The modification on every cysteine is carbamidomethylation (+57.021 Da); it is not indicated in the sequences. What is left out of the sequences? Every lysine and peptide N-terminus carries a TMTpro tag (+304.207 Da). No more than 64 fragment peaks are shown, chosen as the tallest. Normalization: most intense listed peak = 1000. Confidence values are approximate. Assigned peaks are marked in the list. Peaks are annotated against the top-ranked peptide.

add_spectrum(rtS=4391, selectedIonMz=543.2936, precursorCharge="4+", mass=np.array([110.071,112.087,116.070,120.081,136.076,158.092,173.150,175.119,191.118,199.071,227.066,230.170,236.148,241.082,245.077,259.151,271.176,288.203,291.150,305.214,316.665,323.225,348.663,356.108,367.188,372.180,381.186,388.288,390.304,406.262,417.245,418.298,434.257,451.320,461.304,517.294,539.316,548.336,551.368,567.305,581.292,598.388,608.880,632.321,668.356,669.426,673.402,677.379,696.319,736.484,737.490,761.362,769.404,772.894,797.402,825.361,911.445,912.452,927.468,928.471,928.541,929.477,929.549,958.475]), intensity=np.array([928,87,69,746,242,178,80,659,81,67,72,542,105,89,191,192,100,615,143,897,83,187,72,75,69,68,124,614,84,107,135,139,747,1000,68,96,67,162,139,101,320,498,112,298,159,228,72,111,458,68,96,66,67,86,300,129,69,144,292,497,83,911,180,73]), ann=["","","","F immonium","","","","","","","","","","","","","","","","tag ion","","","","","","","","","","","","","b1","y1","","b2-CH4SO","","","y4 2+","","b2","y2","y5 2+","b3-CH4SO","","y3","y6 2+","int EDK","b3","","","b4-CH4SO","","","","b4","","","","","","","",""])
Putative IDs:
1. EM[+15.9949]DEEDKAFK: 0.99
PTMs: oxidation on M2; Formula: C76[13C]21H155N15[15N]6O31S; Calculated mass: 2169.1445 Da; Precursor mass error: +0.4 ppm; Bond coverage: 9 of 9; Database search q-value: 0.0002; Species: Homo sapiens

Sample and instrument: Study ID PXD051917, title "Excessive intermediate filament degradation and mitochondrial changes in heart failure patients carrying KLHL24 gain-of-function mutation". The sample analysed here came from Homo sapiens. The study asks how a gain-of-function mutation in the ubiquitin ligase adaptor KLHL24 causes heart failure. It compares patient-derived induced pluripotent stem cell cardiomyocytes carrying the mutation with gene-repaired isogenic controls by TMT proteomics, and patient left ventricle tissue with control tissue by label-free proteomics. Digestion protease: trypsin. The instrument was Orbitrap Exploris 480, and the fragmentation method was HCD.